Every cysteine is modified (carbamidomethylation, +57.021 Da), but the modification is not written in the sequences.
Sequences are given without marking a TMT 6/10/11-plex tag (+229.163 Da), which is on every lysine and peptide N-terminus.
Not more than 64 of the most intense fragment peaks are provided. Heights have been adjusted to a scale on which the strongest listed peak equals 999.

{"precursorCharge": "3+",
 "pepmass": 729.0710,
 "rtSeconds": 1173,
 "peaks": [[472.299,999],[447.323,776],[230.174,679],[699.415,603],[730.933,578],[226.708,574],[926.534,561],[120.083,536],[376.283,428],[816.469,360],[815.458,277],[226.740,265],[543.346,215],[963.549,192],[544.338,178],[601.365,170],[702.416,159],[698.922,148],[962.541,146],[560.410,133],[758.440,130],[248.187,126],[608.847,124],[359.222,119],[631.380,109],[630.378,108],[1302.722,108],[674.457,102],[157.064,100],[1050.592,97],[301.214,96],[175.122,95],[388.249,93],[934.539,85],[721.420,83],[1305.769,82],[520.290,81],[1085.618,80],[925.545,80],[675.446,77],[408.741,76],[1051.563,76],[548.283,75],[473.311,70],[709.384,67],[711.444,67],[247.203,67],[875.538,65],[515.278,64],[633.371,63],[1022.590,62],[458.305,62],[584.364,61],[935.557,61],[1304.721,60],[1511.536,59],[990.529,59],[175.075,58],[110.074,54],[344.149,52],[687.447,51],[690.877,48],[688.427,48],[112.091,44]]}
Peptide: ELASQGFSSSSSNNIAK [0.99]
Mods: only the fixed ones
Calculated mass: 2184.1428 Da
Error: +22.1 ppm
Matched intensity: 43%
Bonds covered: 12 of 16
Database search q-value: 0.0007
Precursor neutral mass: 2184.191 Da
Order not fixed by the main ion series: S12-N13
Annotated peaks: 120.083 [imm. F], 230.174 [intact tag], 359.222 [b1], 376.283 [y1], 447.323 [y2], 472.299 [b2], 543.346 [b3], 548.283 [y14+++], 560.410 [y3], 630.378 [b4], 674.457 [y4], 758.440 [b5], 815.458 [b6], 875.538 [y6], 934.539 [a7], 935.557 [a7 M+1], 962.541 [b7]

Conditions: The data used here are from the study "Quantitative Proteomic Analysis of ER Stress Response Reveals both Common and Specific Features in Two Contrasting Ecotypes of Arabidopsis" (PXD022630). The sample under study is from Arabidopsis thaliana. Experimental condition: material: whole seedlings. Peptides were generated by digestion with trypsin. The instrument was Q Exactive, and the fragmentation method was HCD.